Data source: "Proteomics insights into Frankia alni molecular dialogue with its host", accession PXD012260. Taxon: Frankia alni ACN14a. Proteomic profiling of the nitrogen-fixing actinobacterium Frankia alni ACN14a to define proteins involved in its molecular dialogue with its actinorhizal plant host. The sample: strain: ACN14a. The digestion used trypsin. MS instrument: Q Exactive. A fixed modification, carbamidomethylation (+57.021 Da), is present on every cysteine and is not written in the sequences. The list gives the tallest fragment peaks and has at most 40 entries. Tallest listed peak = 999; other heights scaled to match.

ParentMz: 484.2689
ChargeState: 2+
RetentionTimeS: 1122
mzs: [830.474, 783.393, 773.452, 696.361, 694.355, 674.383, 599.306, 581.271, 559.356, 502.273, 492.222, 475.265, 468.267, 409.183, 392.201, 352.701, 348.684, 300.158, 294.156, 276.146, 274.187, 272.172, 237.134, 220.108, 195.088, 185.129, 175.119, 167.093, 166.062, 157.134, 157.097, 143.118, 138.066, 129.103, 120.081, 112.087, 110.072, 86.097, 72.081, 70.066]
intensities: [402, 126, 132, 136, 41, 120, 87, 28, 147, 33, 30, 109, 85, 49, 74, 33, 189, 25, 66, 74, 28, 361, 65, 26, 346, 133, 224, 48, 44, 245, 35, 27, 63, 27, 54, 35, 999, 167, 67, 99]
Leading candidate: HGVDTAIVR [99%]
PTMs: none; Elemental formula: C41H70N14O13; Monoisotopic mass: 966.5247 Da; Error: -1.5 ppm; Explained intensity: 70%; Bond coverage: 7 of 8; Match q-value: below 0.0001; Neutral mass: 966.523 Da; Order not shown by the fragments: T5-A6
Peak assignments:
72.081 imm V
86.097 imm L/I
110.072 imm H
112.087 imm R-NH3
129.103 internal GV-CO
157.097 internal GV
157.134 internal AI-CO
167.093 a2+
175.119 y1+
185.129 internal AI
195.088 b2+
274.187 y2+
276.146 b3-H2O+
294.156 b3+
409.183 b4+
475.265 p-H2O++
492.222 b5-H2O+
559.356 y5+
581.271 b6+
674.383 y6+
694.355 b7+
773.452 y7+
830.474 y8+